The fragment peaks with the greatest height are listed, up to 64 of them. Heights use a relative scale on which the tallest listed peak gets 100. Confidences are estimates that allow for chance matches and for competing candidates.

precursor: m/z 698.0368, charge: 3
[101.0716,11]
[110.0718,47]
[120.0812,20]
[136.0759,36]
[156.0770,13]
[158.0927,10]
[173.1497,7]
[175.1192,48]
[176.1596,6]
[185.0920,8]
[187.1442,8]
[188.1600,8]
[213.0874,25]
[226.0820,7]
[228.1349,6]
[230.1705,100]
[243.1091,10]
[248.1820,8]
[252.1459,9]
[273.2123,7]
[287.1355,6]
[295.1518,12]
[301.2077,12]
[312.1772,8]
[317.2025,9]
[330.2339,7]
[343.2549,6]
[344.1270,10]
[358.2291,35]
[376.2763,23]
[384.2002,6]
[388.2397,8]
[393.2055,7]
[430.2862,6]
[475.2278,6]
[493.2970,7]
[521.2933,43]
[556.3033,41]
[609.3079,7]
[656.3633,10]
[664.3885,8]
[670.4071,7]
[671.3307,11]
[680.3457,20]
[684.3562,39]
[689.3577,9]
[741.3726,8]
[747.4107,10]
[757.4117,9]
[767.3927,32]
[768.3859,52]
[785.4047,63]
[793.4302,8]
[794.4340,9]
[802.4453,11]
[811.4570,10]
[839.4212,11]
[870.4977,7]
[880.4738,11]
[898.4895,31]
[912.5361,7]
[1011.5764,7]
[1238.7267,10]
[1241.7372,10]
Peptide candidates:
1. (+229.16)-QYYTLLNQAPDMLHR (very high, 99%)
Elemental formula: C91[13C]4H147N24[15N]O26S; Calculated monoisotopic mass: 2091.0774 Da; Precursor mass error: +5.3 ppm; Backbone bonds with an ion: 12 of 14; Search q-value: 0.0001; Protein's organism: Mus musculus; Measured neutral mass: 2091.089 Da; Order not fixed by the main ion series: N7-Q8, M12-L13
Interpreted peaks:
ion	m/z
y1	175.1192
y2	312.1772
y4	556.3033
y5	671.3307
y6	768.3859
y7	839.4212
b1	358.2291
b2	521.2933
b3	684.3562
b4	785.4047
b5	898.4895
b6	1011.5764
y1-NH3	158.0927
y2-NH3	295.1518
b4-H2O	767.3927
b5-H2O	880.4738
a1	330.2339
a2	493.2970
a3	656.3633
a4	757.4117
a5	870.4977
PD-CO internal	185.0920
PD internal	213.0874
LN internal	228.1349
NQ internal	243.1091
PDM internal	344.1270
imm(Q)	101.0716
imm(H)	110.0718
imm(Y)	136.0759
intact tag	230.1705

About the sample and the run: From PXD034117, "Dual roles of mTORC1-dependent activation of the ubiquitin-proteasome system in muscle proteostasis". Sampled organism(s): Mus musculus. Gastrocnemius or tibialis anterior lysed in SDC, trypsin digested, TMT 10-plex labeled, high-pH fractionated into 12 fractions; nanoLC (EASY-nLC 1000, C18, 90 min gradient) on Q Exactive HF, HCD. Sample details: material: skeletal muscle. Proteins were proteolysed with trypsin. Instrument: Q Exactive HF.